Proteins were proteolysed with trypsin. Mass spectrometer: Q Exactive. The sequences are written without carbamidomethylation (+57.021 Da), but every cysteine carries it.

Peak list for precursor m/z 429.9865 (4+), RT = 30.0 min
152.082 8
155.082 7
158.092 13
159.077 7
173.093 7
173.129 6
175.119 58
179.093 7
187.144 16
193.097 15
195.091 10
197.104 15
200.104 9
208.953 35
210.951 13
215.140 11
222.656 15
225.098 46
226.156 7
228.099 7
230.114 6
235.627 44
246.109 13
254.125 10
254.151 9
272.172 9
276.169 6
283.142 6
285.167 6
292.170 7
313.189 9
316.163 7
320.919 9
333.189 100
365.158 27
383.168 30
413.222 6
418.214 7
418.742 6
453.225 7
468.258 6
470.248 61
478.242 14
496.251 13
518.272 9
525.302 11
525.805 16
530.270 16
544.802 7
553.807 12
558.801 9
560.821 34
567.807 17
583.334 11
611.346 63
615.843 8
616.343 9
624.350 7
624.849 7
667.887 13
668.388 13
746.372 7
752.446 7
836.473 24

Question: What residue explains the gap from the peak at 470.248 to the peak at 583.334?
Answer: The gap comes to 113.086. The residue that fits is leucine or isoleucine (L/I), residue mass 113.084.

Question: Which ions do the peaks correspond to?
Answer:
internal-PG	155.082
y1-NH3	158.092
internal-SA	159.077
internal-AT	173.093
y1	175.119
internal-TL-CO	187.144
a2	197.104
internal-TL	215.140
b2	225.098
y4^2+	235.627
internal-PGV	254.151
y2	276.169
internal-AGR	285.167
y5^2+	292.170
y3-NH3	316.163
y3	333.189
y8^2+	418.742
y4-NH3	453.225
y4	470.248
b11^2+	518.272
y10^2+	525.302
b12-H2O^2+	558.801
y11^2+	560.821
b12^2+	567.807
y5	583.334
b13^2+	624.350
b13^2+ M+1	624.849
y8	836.473

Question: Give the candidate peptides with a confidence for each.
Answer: HSATLSAGRPGVLHGTR
Certainty: confident, 99%

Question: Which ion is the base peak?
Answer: The identity of the m/z 333.189 peak is y3: the last 3 residues (GTR), charge 1+.

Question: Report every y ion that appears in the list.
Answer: y1, y2, y3, y4, y5, y8, y10 and y11.

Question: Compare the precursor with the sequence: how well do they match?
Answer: The expected m/z is 429.9868, making the error -0.6 ppm.